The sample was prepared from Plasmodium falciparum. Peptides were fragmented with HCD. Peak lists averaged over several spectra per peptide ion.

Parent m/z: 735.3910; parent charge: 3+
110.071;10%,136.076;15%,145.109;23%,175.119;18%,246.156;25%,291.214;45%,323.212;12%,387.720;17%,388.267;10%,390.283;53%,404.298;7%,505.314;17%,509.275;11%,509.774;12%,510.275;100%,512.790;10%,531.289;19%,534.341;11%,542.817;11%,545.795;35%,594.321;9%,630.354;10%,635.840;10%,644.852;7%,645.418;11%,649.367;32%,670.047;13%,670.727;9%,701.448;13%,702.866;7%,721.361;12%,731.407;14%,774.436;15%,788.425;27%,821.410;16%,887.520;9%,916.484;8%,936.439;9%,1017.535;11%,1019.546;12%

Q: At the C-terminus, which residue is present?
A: The residue is arginine (R).

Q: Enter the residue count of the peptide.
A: It contains 18 residues.

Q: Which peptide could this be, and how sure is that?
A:
  [+144.1021]-IK[+144.1021]DC[+57.0215]VDAPTQGTVLGDAR | 0.99

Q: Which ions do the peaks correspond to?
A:
tag ion	145.11
y(1)	175.12
y(2)	246.16
b(3)^2+	323.21
y(10)^2+	509.28
y(10)^2+ isotope	509.77
b(6)^2+	510.28
y(5)	531.29
b(7)^2+	545.80
b(8)^2+	594.32
y(6)	630.35
b(9)-H2O^2+	635.84
b(9)^2+	644.85
b(3)	645.42
y(7)	731.41
y(8)	788.43
y(9)	916.48
y(10)	1017.54
b(6)	1019.55

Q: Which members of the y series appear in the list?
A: y1, y2, y5, y6, y7, y8, y9 and y10.

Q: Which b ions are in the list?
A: b3, b6, b7, b8 and b9.

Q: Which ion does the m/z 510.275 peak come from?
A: The m/z 510.275 peak is b(6)^2+, meaning the first 6 residues (IKDCVD), charge 2+.